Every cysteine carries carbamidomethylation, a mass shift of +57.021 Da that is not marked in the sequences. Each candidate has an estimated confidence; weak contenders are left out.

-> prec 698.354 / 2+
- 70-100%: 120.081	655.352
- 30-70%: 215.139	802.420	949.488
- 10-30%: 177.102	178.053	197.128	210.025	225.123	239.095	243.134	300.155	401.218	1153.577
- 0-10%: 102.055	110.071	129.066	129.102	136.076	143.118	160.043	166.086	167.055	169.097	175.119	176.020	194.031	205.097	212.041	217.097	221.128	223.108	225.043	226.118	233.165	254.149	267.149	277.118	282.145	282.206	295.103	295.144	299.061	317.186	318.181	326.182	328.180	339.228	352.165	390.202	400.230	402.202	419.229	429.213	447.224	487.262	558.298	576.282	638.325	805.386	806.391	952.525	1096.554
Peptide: ELGFFFPASGPAR (confident)
Modifications: none
Theoretical neutral mass: 1394.6983 Da
Intensity explained: 71%
Bond coverage: 9 of 12
Order not shown by the fragments: E1-L2, G10-A12
Fragment matches:
- a1, 102.055
- imm. F, 120.081
- int(PA), 169.097
- y1, 175.119
- int(GF-CO), 177.102
- int(GF), 205.097
- a2, 215.139
- b2-H2O, 225.123
- int(GPA), 226.118
- b2, 243.134
- int(FF-CO), 267.149
- b3-H2O, 282.145
- int(FF), 295.144
- b3, 300.155
- int(LGF), 318.181
- y3-NH3, 326.182
- y7++, 328.180
- int(GFF), 352.165
- y4, 400.230
- a4, 419.229
- b4-H2O, 429.213
- b4, 447.224
- y5, 487.262
- y6, 558.298
- b5-H2O, 576.282
- y7-NH3, 638.325
- y7, 655.352
- y8, 802.420
- y9, 949.488
- y10, 1096.554
- y11, 1153.577

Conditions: Taxon: Macrostomum lignano. Sample conditions: strain: DV1; material: adhesive footprints. Digested with trypsin. Acquisition: HCD on Q Exactive.